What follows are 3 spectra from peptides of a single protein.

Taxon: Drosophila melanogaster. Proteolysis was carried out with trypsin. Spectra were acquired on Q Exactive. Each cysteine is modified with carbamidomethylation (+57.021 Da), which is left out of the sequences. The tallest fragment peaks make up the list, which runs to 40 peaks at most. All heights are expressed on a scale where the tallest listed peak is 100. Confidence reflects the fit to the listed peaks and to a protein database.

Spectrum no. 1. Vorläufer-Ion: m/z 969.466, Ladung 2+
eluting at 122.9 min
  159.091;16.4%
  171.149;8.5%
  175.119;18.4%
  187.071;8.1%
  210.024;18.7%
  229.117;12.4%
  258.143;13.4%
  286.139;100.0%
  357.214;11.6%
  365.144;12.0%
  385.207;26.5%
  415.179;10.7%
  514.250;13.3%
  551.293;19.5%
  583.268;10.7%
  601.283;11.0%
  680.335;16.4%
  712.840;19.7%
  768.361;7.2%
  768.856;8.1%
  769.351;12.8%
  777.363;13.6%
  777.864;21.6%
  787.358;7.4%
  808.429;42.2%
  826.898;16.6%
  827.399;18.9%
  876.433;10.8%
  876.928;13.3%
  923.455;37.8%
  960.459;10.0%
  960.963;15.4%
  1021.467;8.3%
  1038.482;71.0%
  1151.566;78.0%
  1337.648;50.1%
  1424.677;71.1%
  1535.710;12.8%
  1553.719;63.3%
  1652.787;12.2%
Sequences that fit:
* ADVVESWIDDKENYVR, 0.99
Annotated peaks: 175.12 (y1) | 551.29 (y4) | 680.34 (y5) | 808.43 (y6) | 923.46 (y7) | 1038.48 (y8) | 1151.57 (y9) | 1337.65 (y10) | 1424.68 (y11) | 712.84 (y11²⁺) | 1553.72 (y12) | 777.36 (y12²⁺) | 1652.79 (y13) | 826.90 (y13²⁺) | 876.43 (y14²⁺) | 187.07 (b2) | 286.14 (b3) | 385.21 (b4) | 514.25 (b5) | 601.28 (b6) | 787.36 (b7) | 1535.71 (y12-H2O) | 768.36 (y12-H2O²⁺) | 768.86 (y12-NH3²⁺) | 583.27 (b6-H2O) | 769.35 (b7-H2O) | 258.14 (a3) | 357.21 (a4) | 960.46 (precursor-H2O²⁺) | 229.12 (internal-VE) | 159.09 (imm. W) | 777.86 (y12²⁺ isotope) | 827.40 (y13²⁺ isotope) | 876.93 (y14²⁺ isotope) | 960.96 (precursor-H2O²⁺ isotope)

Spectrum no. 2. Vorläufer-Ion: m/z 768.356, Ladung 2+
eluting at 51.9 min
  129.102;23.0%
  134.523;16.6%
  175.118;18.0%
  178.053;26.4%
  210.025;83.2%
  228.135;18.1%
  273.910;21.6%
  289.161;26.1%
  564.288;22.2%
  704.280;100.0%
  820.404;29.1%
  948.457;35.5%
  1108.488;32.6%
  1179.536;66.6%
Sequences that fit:
* LNEACQQQQFNR, 0.99
Annotated peaks: 175.12 (y1) | 289.16 (y2) | 564.29 (y4) | 820.40 (y6) | 948.46 (y7) | 1108.49 (y8) | 1179.54 (y9) | 228.14 (b2)

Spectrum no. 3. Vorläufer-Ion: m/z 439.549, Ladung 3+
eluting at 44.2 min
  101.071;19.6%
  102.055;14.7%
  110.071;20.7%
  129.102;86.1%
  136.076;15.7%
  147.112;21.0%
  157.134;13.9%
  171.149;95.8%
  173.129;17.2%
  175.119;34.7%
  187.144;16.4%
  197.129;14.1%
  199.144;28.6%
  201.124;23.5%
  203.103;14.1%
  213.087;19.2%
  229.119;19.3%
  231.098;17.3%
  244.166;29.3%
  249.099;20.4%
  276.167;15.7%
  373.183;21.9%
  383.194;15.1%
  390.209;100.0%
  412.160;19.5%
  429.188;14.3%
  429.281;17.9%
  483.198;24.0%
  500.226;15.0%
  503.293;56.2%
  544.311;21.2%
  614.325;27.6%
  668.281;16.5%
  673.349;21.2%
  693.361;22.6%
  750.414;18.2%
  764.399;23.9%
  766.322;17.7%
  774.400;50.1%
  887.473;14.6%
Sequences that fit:
* QHYAADQINTR, 0.99
Annotated peaks: 175.12 (y1) | 276.17 (y2) | 390.21 (y3) | 503.29 (y4) | 429.19 (b3) | 500.23 (b4) | 373.18 (y3-NH3) | 614.33 (y5-NH3) | 249.10 (b2-NH3) | 412.16 (b3-NH3) | 483.20 (b4-NH3) | 668.28 (b6-H2O) | 101.07 (a1) | 110.07 (imm. H) | 136.08 (imm. Y)

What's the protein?
Spectrin alpha chain (alpha-Spec, P13395).